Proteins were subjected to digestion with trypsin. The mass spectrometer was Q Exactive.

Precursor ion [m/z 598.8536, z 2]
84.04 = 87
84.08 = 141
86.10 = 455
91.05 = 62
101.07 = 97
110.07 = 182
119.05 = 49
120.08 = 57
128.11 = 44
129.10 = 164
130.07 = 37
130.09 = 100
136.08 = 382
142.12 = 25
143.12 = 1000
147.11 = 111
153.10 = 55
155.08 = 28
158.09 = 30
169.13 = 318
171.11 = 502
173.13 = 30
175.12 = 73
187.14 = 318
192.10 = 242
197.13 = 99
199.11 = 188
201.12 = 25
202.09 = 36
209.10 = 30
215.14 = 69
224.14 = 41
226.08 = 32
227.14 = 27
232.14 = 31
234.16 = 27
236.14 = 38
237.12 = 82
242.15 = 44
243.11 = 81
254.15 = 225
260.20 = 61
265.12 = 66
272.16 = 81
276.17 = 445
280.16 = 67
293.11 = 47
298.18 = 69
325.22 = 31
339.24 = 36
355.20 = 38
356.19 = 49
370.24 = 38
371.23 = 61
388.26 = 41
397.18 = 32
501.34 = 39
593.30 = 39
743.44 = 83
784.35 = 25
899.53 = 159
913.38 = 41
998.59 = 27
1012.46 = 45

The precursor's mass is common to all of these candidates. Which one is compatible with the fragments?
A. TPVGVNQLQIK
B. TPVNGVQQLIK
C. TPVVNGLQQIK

A = TPVGVNQLQIK.

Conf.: secure, 99%
Ion assignments: 84.04 is imm. Q-NH3, 84.08 is imm. K-NH3, 86.10 is imm. L/I, 101.07 is imm. Q, 129.10 is y1-H2O, 130.09 is y1-NH3, 147.11 is y1, 171.11 is a2, 199.11 is b2, 254.15 is int(PVG), 260.20 is y2, 280.16 is b3-H2O, 298.18 is b3, 355.20 is b4, 356.19 is int(NQL), 370.24 is y3-H2O, 371.23 is y3-NH3, 388.26 is y3, 501.34 is y4, 743.44 is y6, 899.53 is y8, 998.59 is y9
Likely interfering peptide: GITISTAHVEYETDTR (3+), giving 175.12 is y1, 272.16 is b3, 276.17 is y2, 784.35 is y6, 913.38 is y7, 1012.46 is y8